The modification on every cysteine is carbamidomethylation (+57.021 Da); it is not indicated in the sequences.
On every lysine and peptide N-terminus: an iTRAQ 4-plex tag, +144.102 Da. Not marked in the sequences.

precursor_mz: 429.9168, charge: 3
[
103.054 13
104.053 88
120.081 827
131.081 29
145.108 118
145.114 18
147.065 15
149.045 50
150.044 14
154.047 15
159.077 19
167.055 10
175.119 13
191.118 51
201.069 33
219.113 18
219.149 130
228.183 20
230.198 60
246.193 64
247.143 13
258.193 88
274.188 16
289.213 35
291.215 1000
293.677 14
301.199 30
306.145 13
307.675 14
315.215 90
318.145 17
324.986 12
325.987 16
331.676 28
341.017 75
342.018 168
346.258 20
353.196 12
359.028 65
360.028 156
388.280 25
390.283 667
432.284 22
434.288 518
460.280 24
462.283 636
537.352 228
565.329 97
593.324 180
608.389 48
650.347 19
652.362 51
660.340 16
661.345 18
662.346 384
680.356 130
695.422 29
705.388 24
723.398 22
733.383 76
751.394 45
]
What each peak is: 104.05 [immonium M]; 120.08 [immonium F]; 131.08 [internal SA-CO]; 145.11 [intact tag]; 159.08 [internal SA]; 191.12 [internal AF-CO]; 219.11 [internal AF]; 219.15 [internal FV-CO]; 230.20 [a_1]; 247.14 [internal FV]; 258.19 [b_1]; 274.19 [y_1-NH3]; 291.22 [y_1]; 306.15 [internal SAF]; 315.22 [b_2]; 390.28 [y_2]; 434.29 [a_3]; 462.28 [b_3]; 537.35 [y_3]; 565.33 [a_4]; 593.32 [b_4]; 608.39 [y_4]; 652.36 [a_5]; 662.35 [b_5-H2O]; 680.36 [b_5]; 695.42 [y_5]; 723.40 [a_6]; 733.38 [b_6-H2O]; 751.39 [b_6]
Match: LGFMSAFVK (0.99)
Modifications: only the fixed ones; Molecular formula: C56[13C]6H98N12[15N]2O13S; Precursor error: -1.1 ppm; Matched intensity: 84%; Cleavages seen: 8 of 8; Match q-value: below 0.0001; Protein match: Dihydrolipoyllysine-residue succinyltransferase component of 2-oxoglutarate dehydrogenase complex, mitochondrial (Dlst, Q9D2G2); Protein positions: 279-287

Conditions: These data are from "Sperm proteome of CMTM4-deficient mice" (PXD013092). Sample: Mus musculus. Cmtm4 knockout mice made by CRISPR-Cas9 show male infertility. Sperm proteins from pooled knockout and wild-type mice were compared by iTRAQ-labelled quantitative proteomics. Sample conditions: material: sperm; itraq mix: Cmtm4 knockout and wild type. The proteins had been digested by trypsin. Tandem mass spectra were obtained on Q Exactive.